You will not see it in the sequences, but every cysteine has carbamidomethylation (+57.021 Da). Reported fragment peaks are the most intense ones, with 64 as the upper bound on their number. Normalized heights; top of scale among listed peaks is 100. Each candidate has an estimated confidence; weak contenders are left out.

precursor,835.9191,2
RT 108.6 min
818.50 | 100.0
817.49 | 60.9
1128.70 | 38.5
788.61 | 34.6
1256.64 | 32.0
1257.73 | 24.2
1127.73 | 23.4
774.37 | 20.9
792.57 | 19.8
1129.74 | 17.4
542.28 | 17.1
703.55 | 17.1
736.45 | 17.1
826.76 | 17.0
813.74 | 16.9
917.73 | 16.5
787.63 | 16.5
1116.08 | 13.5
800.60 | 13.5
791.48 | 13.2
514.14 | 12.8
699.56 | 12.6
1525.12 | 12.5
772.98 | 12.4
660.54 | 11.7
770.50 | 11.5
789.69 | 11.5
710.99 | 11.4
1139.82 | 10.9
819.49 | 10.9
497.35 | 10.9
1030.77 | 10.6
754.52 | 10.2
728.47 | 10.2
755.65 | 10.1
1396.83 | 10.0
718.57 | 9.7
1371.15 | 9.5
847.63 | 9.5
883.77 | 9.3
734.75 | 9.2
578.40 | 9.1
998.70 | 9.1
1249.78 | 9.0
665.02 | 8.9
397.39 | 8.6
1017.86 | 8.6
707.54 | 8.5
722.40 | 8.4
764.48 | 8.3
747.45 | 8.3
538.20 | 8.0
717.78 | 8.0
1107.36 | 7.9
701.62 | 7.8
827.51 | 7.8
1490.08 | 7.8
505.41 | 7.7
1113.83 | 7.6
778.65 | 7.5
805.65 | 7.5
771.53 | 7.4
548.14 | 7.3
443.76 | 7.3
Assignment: TLSLPELEQQQEQQ
Est. probability: 0.99
Elemental formula: C70H115N19O28 | Theoretical neutral mass: 1669.8159 Da | Backbone bonds with an ion: 8 of 13 | Species: Homo sapiens | Precursor neutral mass: 1669.824 Da
Fragment matches: 660.54 y5+, 788.61 y6+ +Q, 917.73 y7+ +E, 1030.77 y8+ +L, 1256.64 y10+ +PE, 754.52 b7+, 883.77 b8+ +E, 1139.82 b10+ +QQ, 1396.83 b12+ +QE, 1525.12 b13+ +Q, 770.50 y6-H2O+, 397.39 b4-H2O+, 1249.78 b11-H2O+, 789.69 y6+ isotope, 1257.73 y10+ isotope

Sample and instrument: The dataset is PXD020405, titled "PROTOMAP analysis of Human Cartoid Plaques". The sample was sourced from Homo sapiens. Sample conditions: material: carotid atherosclerotic plaque tissue; clinical group: carotid atherosclerosis; method: SDS-PAGE in-gel tryptic digest, label-free LC-MS/MS; fraction: gel band 12. enzyme=trypsin. The technique used to fragment the peptides was CID. Expect fragment mass errors of up to 0.5 m/z.